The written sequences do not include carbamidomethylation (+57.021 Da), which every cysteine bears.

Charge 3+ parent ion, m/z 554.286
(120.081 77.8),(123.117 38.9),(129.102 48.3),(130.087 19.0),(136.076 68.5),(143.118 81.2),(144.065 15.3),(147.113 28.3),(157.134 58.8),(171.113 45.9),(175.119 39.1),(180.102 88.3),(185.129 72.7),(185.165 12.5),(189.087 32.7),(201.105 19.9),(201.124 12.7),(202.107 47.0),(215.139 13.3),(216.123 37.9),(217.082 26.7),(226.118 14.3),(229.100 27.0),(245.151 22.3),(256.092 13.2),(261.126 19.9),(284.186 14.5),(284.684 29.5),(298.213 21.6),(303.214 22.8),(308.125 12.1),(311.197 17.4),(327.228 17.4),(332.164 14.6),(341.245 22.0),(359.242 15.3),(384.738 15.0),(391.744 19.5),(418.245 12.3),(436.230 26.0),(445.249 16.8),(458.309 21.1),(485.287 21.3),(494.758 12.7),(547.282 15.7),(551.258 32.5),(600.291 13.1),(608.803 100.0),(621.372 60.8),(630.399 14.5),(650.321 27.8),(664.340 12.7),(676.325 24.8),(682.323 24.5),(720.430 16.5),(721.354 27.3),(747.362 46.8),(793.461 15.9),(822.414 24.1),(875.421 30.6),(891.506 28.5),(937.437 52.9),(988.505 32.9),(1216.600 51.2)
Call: IALM[Oxidation]PMLQAEEDRK
Est. probability: 0.99
Elemental formula: C70H121N19O23S2; Calculated mass: 1659.8324 Da; Share of listed intensity explained: 35%; Bond coverage: 11 of 13; Organism: Ectocarpus siliculosus; Observed mass: 1659.836 Da; Stretches of unproven order: I1-A2, P5-M6
Fragment ions:
147.113 → y1
303.214 → y2
418.245 → y3
547.282 → y4
676.325 → y5
747.362 → y6
875.421 → y7
988.505 → y8
494.758 → y8++
1216.600 → y10
608.803 → y10++
682.323 → y11++
185.129 → b2
298.213 → b3
445.249 → b4
129.102 → y1-H2O
130.087 → y1-NH3
600.291 → y10-NH3++
650.321 → y11-CH4SO++
157.134 → a2
332.164 → int. ALM[Oxidation]

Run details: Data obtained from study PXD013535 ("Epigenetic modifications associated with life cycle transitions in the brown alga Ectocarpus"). Source organism: Ectocarpus siliculosus. Experimental condition: strain: Ec32; material: histones from isolated nuclei; extract: acid-extracted histones, SDS-PAGE gel band, protease digest. The proteins had been digested by trypsin. The instrument was Q Exactive HF-X, and the fragmentation method was HCD.